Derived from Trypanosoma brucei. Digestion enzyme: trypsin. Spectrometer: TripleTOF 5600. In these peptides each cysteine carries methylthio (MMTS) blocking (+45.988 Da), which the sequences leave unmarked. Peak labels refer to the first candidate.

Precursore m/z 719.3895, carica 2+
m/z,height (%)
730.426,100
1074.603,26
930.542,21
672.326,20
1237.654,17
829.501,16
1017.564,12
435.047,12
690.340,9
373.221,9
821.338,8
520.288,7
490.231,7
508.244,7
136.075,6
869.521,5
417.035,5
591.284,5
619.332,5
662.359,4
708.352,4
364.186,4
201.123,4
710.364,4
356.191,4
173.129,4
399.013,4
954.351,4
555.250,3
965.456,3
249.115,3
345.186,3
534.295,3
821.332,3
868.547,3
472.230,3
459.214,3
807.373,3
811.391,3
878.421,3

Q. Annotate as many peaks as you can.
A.
  136.08 Imm-Y
  173.13 a2
  201.12 b2
  356.19 y3-NH3
  364.19 b3
  373.22 y3
  490.23 b5-H2O
  508.24 b5
  520.29 y4
  591.28 b6-H2O
  619.33 y11^2+
  690.34 b7-H2O
  708.35 b7
  730.43 y6
  829.50 y7
  930.54 y8
  1017.56 y9
  1074.60 y10
  1237.65 y11

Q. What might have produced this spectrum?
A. SLYGSTVPIFPTR (very strong)

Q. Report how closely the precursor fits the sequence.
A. The theoretical value, m/z 719.3905, yields a relative error of -1.3 ppm.

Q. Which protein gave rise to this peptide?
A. RNA-binding protein, putative (Tb10.70.3950, Q38BP9), residues 578 to 590.

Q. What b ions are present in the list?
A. b2, b3, b5 and b7.